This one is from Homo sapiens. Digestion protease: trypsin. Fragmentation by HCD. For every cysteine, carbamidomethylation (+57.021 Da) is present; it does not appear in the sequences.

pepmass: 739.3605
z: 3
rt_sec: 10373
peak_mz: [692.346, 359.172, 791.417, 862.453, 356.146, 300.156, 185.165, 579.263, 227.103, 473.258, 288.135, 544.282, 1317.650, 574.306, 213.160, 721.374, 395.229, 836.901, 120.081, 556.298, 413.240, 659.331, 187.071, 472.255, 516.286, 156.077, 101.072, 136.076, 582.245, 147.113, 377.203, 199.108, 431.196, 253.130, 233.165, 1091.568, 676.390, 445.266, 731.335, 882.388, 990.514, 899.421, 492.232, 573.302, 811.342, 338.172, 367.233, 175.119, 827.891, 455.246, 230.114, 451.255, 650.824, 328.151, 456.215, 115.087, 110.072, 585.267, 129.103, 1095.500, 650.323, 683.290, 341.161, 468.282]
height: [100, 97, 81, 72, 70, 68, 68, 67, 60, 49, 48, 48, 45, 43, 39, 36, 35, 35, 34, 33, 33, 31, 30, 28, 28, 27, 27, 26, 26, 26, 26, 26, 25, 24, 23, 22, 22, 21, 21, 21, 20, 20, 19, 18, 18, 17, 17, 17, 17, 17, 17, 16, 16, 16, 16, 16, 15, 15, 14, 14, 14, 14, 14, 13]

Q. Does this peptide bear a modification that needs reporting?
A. No modifications to list.

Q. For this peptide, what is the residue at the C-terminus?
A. Lysine, symbol K.

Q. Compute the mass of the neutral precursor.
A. 2215.060 Da, where the mass equals 3 times (m/z − 1.00728).

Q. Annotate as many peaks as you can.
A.
immonium Q	101.072
y1-H2O	129.103
y1	147.113
int(VL-CO)	185.165
b2	187.071
int(PE-CO)	199.108
int(VL)	213.160
int(PE)	227.103
int(TQ)	230.114
b3	300.156
int(PET)	328.151
int(PEE)	356.146
y3	377.203
b4-H2O	395.229
b4	413.240
y4	492.232
a5	516.286
b5	544.282
y5	579.263
int(PEEPE)	582.245
y12-H2O^2	650.323
y12-NH3^2	650.824
y12^2	659.331
int(PEEPET)	683.290
y6	692.346
y7	791.417
y15-H2O^2	827.891
y15^2	836.901
y8	862.453
b8	899.421
y9	990.514
y10	1091.568
y12	1317.650

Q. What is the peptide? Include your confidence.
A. EGILMPEEPETQAVLSDTEK (confident)

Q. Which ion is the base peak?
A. m/z 692.346: y6, the last 6 residues (LSDTEK), charge 1+.

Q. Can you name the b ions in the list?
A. b2, b3, b4, b5 and b8.

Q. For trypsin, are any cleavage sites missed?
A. No, none.

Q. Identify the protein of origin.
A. Titin (TTN, Q8WZ42), residues 3847 to 3866.